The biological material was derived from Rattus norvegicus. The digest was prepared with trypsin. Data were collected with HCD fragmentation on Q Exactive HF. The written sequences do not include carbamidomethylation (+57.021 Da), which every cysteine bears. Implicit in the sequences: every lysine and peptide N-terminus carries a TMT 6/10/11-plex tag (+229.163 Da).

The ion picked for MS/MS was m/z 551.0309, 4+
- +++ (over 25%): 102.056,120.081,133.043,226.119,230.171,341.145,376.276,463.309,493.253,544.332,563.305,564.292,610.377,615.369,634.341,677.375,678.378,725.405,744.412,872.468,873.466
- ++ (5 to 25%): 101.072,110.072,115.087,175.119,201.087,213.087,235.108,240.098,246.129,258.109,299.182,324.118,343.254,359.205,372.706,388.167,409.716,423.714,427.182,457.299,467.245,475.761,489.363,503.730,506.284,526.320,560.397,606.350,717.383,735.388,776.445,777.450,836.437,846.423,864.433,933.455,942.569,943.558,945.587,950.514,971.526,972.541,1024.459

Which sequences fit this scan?
EFGATECINPQDFSK - 99%

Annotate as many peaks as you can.
376.276,y1
463.309,y2
610.377,y3
725.405,y4
950.514,y6
475.761,y6 2+
506.284,b2
563.305,b3
634.341,b4
735.388,b5
864.433,b6
1024.459,b7
836.437,y5-NH3
467.245,y6-NH3 2+
717.383,b5-H2O
846.423,b6-H2O
606.350,a4
341.145,int PQD
388.167,int CIN
101.072,immonium Q
102.056,immonium E
120.081,immonium F
133.043,immonium C(cam)
230.171,tag ion
Likely also present: GAVSAEQVIAGFNR (3+, m/z 549.98): y1 175.119, b3 457.299, y4 493.253, b4 544.332, y5 564.292, b5 615.369, y6 677.375, b6 744.412, y7 776.445, b7 872.468